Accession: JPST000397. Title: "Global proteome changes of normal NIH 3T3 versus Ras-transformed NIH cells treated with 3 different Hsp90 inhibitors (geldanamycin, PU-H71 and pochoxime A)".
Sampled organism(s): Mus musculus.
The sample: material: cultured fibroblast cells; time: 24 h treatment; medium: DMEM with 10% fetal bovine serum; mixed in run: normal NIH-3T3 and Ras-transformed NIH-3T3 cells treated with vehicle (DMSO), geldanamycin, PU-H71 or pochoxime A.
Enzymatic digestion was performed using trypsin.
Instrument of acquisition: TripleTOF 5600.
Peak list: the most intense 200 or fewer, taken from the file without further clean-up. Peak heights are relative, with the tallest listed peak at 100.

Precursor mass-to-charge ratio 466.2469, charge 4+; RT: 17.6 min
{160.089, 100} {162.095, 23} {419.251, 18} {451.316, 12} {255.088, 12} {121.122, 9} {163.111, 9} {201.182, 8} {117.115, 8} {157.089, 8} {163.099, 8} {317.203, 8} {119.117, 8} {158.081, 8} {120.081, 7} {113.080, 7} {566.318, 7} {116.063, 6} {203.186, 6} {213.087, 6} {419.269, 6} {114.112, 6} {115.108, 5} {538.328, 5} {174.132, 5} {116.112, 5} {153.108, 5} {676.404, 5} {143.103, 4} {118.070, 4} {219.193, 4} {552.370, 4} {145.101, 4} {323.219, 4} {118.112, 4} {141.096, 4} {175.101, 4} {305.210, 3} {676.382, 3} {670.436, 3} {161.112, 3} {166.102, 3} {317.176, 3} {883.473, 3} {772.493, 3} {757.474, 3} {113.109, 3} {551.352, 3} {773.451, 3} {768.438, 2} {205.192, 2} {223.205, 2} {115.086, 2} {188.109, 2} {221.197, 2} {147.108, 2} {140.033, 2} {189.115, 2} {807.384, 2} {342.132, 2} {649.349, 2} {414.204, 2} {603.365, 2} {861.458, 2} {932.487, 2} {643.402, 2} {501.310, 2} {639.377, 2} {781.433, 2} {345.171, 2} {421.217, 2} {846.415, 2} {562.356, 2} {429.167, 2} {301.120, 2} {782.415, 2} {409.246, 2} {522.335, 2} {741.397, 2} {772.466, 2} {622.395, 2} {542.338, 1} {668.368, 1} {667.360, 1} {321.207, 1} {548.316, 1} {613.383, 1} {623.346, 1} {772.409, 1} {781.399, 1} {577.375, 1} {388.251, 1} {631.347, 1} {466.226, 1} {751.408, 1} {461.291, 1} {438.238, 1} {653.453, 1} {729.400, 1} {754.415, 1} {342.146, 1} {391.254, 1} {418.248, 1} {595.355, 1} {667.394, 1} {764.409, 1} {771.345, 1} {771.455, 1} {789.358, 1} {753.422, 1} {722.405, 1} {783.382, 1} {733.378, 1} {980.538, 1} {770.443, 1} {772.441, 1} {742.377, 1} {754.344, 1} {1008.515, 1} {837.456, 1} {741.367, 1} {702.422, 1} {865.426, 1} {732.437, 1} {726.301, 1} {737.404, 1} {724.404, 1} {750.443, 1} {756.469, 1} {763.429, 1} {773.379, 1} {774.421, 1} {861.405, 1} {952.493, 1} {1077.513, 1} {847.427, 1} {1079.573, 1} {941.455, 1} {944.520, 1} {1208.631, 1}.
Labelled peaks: y1 +K(+304.21) (451.32), y2 +T (552.37), y4 +ES (768.44), y5 +D (883.47), y6 +P (980.54), b1 +(+304.21)-N (419.25), b2 +F (566.32), b3 +T (667.36), b4 +N (781.40), y4-NH3 (751.41), b2-H2O (548.32), b3-H2O (649.35), b5-NH3 (865.43), b7-NH3 (1077.51), a1 (391.25), a2 (538.33), a3 (639.38), a4 (753.42), tag ion (305.21), tag reporter (113.11), tag reporter (114.11), tag reporter (115.11), tag reporter (116.11), tag reporter (117.12), tag reporter (118.11), tag reporter (119.12), tag reporter (121.12)
Proposed peptide: (+304.21)-NFTNTPDESTK(+304.21) (0.99)
Modified residues: an iTRAQ 8-plex tag on the N-terminus and an iTRAQ 8-plex tag on K11
Molecular formula: C66[13C]14H128N20[15N]2O28
Theoretical neutral mass: 1860.9679 Da
Explained intensity: 23%
Backbone bonds with an ion: 9 of 10
From protein: Protein IMPACT (Impact, O55091)
Residues whose order the peaks leave open: E8-S9